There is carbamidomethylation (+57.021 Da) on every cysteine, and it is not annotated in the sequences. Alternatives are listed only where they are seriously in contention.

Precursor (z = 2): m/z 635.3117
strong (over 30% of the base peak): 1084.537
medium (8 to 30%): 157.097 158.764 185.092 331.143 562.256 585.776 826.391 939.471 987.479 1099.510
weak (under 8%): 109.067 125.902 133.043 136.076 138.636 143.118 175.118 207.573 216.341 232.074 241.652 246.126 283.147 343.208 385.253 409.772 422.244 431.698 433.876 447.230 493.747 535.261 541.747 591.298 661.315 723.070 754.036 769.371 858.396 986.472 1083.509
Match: VACIGAW(diox)HPAR, probability 85%
PTMs: dioxidation on W7
Elemental formula: C55H84N18O15S
Theoretical neutral mass: 1268.6084 Da
Precursor mass error: +0.3 ppm
Matched intensity: 33%
Bonds covered: 7 of 10
Residues whose order the peaks leave open: A6-H8, P9-A10
Marked peaks: 826.391 = y_7 | 1099.510 = y_9 | 331.143 = b_3 | 939.471 = y_8 | 585.776 = y_10^2 | 133.043 = imm. C(cam) | 175.118 = y_1 | 769.371 = y_6 | 143.118 = a_2 | 343.208 = y_3 | 541.747 = y_9-17^2

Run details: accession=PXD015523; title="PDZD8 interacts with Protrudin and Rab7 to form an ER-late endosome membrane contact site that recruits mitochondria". Source species: Homo sapiens. The sample: strain: HCT116; material: cells; treatment: DSP crosslinking; extract: immunoprecipitation, on-bead tryptic digest. Protein digestion was performed with trypsin. Mass spectrometer: Q Exactive Plus. Fragment m/z values are singly charged equivalents where a charge could be assigned, and as recorded otherwise.